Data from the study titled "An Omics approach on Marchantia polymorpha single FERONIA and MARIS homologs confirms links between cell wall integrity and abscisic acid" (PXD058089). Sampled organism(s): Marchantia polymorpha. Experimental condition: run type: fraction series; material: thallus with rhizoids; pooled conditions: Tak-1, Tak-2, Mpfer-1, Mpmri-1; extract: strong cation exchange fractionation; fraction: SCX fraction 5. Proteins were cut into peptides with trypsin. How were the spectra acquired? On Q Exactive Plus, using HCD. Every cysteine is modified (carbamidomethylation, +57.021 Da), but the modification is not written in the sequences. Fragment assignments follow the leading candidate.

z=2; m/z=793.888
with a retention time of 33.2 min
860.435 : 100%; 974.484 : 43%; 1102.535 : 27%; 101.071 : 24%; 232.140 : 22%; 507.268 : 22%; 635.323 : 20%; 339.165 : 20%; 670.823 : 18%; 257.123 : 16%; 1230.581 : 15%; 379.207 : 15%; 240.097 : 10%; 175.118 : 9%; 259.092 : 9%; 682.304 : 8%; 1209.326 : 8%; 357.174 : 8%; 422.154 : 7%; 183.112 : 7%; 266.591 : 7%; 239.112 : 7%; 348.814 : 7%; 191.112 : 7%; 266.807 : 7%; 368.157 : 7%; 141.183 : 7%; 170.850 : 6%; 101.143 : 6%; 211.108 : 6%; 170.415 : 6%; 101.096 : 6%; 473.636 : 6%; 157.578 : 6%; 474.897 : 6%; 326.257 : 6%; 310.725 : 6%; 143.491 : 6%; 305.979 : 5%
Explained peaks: 175.118 (y1+), 232.140 (y2+), 379.207 (y3+), 507.268 (y5+), 635.323 (y6+), 860.435 (y8+), 974.484 (y9+), 1102.535 (y10+), 1230.581 (y11+), 357.174 (b3+), 211.108 (b2-H2O+), 339.165 (b3-H2O+), 257.123 (internal QQ), 101.071 (Imm-Q)
Rank 1: EVQQQNPQQGAFGR [almost certain]
Modified residues: none
Backbone bonds with an ion: 9 of 13
Protein match: Auxin-responsive protein (AXG93_3340s1110, A0A176VSG9)
Protein positions: 399-412
Stretches of unproven order: E1-Q3, P7-Q8, G10-A11